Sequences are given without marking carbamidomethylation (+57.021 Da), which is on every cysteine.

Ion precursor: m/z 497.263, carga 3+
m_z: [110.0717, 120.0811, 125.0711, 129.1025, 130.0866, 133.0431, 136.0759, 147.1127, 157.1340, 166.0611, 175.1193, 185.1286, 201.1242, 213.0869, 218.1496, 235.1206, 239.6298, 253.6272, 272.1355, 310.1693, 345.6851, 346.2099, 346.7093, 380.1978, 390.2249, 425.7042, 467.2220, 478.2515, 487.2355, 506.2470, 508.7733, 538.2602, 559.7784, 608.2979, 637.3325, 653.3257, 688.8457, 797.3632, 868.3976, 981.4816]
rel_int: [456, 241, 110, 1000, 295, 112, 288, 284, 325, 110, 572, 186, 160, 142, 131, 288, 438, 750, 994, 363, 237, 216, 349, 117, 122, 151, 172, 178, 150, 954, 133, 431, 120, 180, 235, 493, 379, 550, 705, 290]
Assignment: LAGMTPVREESTAK, probable
Mods: none; Formula: C62H108N18O22S; Theoretical neutral mass: 1488.7606 Da; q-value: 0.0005; Source protein: G protein-regulated inducer of neurite outgrowth 3 (GPRIN3, Q6ZVF9); Protein positions: 440-453; Organism: Homo sapiens
Fragment matches: y1-H2O (129.1025) | y1-NH3 (130.0866) | y1 (147.1127) | a2 (157.1340) | b2 (185.1286) | y2-NH3 (201.1242) | y2 (218.1496) | b9^2+ (478.2515) | y9^2+ (508.7733) | y12^2+ (653.3257) | y13^2+ (688.8457)
Probably mixed in: RDPHLACVAYER, charge 3, m/z 496.25; its peaks: y1 (175.1193) | b2 (272.1355) | y3 (467.2220) | b4 (506.2470) | y4 (538.2602) | y5 (637.3325) | y6 (797.3632) | y7 (868.3976) | y8 (981.4816)

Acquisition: Species in the dataset: Homo sapiens and Mus musculus. Peptides were generated by digestion with trypsin. MS instrument: Q Exactive | fragmentation: HCD.